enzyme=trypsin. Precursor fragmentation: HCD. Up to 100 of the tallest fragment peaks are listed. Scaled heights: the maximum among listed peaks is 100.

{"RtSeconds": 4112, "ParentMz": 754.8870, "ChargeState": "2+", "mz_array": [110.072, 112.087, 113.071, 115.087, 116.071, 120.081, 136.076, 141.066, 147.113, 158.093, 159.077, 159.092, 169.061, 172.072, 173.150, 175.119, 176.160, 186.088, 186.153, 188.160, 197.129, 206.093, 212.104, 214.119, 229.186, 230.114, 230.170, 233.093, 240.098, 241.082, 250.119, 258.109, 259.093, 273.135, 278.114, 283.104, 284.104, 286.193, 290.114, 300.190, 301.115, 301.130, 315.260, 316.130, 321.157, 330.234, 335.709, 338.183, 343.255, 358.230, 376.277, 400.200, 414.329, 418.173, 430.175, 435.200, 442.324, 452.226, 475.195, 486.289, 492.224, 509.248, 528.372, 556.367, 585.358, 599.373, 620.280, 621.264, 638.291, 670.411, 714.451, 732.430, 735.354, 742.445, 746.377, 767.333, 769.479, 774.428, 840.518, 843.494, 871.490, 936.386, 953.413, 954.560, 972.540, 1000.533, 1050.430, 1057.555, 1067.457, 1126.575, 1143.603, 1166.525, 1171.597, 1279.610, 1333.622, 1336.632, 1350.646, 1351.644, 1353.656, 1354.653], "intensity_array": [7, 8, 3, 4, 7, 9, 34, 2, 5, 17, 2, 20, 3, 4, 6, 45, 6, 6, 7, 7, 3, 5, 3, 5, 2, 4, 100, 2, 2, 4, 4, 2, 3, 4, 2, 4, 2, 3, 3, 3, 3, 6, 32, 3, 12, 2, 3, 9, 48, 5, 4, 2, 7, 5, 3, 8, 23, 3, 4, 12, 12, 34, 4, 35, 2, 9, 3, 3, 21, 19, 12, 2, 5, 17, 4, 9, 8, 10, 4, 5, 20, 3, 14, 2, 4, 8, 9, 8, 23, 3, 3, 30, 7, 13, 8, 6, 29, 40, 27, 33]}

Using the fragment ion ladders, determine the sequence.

Neutral mass 1507.759 Da (precursor m/z 754.8870, 2+).

y ions: C-terminus first, starting mass water plus a proton (19.018):
y1 175.119: +156.101 = R
y2 338.183: +163.064 = Y
y3 452.226: +114.043 = N
y4 509.248: +57.022 = G
y5 638.291: +129.043 = E
y6 767.333: +129.042 = E
y7 953.413: +186.080 = W
y8 1067.457: +114.044 = N
y9 1166.525: +99.068 = V
Taking the last y ion from MH+ leaves 342.24 = L/I with the terminal +229.16

b series read N-terminus first; origin at a proton (1.007):
b1 343.255: +342.248 = L/I with the terminal +229.16
b2 442.324: +99.069 = V
b3 556.367: +114.043 = N
b4 742.445: +186.078 = W
b5 871.490: +129.045 = E
b6 1000.533: +129.043 = E
b7 1057.555: +57.022 = G
b8 1171.597: +114.042 = N
Subtract the last b ion from the whole peptide (MH+, less water): 319.16 = perhaps R + Y (order unknown)

The peptide comes out as [TMT6plex]-LVNWEEGNYR, calculated mass 1507.762 Da. These steps cannot tell L from I.

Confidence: 0.99
Matched peaks:
  175.12 y1
  338.18 y2
  452.23 y3
  509.25 y4
  638.29 y5
  767.33 y6
  953.41 y7
  1067.46 y8
  1166.53 y9
  343.26 b1
  442.32 b2
  556.37 b3
  742.45 b4
  871.49 b5
  1000.53 b6
  1057.56 b7
  1171.60 b8
  158.09 y1-17
  321.16 y2-17
  435.20 y3-17
  492.22 y4-17
  620.28 y5-18
  621.26 y5-17
  936.39 y7-17
  1050.43 y8-17
  315.26 a1
  414.33 a2
  528.37 a3
  714.45 a4
  843.49 a5
  972.54 a6
  1143.60 a8
  746.38 precursor-17^2
  172.07 internal GN
  214.12 internal VN
  241.08 internal EE-18
  250.12 internal NY-28
  259.09 internal EE
  273.14 internal NW-28
  278.11 internal NY
  283.10 internal EGN-18
  301.12 internal EGN
  301.13 internal NW
  316.13 internal WE
  400.20 internal VNW
  430.18 internal NWE
  112.09 immonium R-17
  136.08 immonium Y
  159.09 immonium W
  230.17 tag ion